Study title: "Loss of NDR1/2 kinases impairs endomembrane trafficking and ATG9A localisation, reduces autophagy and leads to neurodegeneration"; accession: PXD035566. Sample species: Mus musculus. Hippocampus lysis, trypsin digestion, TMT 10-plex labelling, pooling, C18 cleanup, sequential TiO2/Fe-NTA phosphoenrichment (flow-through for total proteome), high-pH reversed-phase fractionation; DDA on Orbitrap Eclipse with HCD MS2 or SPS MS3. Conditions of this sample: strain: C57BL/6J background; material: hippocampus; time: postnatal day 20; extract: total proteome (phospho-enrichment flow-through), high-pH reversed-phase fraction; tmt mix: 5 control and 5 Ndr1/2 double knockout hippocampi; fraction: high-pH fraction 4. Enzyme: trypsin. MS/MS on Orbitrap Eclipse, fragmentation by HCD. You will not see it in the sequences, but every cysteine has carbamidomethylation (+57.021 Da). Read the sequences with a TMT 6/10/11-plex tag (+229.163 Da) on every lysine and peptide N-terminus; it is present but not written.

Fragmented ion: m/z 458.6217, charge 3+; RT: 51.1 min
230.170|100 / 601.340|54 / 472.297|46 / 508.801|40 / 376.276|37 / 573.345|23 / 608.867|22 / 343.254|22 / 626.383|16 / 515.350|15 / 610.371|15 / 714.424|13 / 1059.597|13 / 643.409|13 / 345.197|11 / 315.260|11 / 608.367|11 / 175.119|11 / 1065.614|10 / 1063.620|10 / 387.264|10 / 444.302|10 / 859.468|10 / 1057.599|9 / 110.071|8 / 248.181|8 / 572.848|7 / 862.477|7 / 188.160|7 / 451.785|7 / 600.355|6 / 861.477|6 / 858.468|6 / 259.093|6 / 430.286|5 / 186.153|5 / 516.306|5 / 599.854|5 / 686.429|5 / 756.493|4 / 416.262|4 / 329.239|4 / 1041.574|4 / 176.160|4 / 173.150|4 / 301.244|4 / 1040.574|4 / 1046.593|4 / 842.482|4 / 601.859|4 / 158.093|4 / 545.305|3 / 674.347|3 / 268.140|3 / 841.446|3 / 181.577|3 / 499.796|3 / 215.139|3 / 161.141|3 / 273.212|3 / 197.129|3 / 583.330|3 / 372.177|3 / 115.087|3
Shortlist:
- LEELQRK: high, 99%
Molecular formula: C55[13C]8H110N14[15N]2O17
Intensity explained: 54%
Bond coverage: 6 of 6
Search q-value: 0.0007
Protein match: Vacuolar protein sorting-associated protein 18 homolog (Vps18, Q8R307)
Protein positions: 895-901
Protein's organism: Mus musculus
Measured neutral mass: 1372.843 Da
Stretches of unproven order: none
Matched peaks: 230.170 tag ion | 315.260 a1 | 343.254 b1 | 372.177 internal EEL | 376.276 y1 | 387.264 y4^2 | 444.302 a2 | 451.785 y5^2 | 472.297 b2 | 499.796 b6^2 | 515.350 y2-NH3 | 516.306 y6^2 | 573.345 a3 | 583.330 b3-H2O | 601.340 b3 | 643.409 y3-NH3 | 686.429 a4 | 714.424 b4 | 756.493 y4-NH3 | 842.482 b5